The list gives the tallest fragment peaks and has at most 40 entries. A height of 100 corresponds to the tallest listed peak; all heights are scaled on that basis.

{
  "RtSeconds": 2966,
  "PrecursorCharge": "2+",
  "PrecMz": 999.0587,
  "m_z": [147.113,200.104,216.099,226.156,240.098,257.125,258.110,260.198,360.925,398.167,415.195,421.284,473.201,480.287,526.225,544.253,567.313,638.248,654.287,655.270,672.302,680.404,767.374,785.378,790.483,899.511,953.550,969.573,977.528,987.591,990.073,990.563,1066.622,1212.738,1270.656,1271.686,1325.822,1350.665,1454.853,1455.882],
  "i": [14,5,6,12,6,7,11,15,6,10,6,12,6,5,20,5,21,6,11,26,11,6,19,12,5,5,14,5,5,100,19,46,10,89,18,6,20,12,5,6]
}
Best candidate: QASQQELPKPPILSGYLK (confidence 99%)
Modified residues: none | Chemical formula: C91H149N23O27 | Calculated monoisotopic mass: 1996.0993 Da | Error: +1.8 ppm | Intensity explained: 74% | Bonds covered: 10 of 17 | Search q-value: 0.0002 | Protein's organism: Dictyostelium discoideum | Residues whose order the peaks leave open: Q1-A2, S3-Q4, Q5-E6, P8-K9, P10-I12, G15-Y16
Matched peaks: y1 = 147.113, b2 = 200.104, SQ internal = 216.099, PK internal = 226.156, QE-H2O internal = 240.098, QQ internal = 257.125, QE internal = 258.110, y2 = 260.198, b4-NH3 = 398.167, b4 = 415.195, PPIL internal = 421.284, SQQE internal = 473.201, y4 = 480.287, b5-NH3 = 526.225, y5 = 567.313, b6-H2O = 654.287, b6-NH3 = 655.270, b6 = 672.302, y6 = 680.404, b7-H2O = 767.374, b7 = 785.378, y16^2 = 899.511, y9-H2O = 969.573, y9 = 987.591, y11 = 1212.738, y12 = 1325.822

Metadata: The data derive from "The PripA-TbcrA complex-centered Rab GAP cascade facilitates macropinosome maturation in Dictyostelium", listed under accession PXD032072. Sample organism: Dictyostelium discoideum. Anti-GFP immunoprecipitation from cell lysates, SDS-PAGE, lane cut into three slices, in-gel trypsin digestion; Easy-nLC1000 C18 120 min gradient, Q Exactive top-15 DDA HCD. Proteolytic enzyme: trypsin. Fragmentation by HCD; spectra measured on Q Exactive.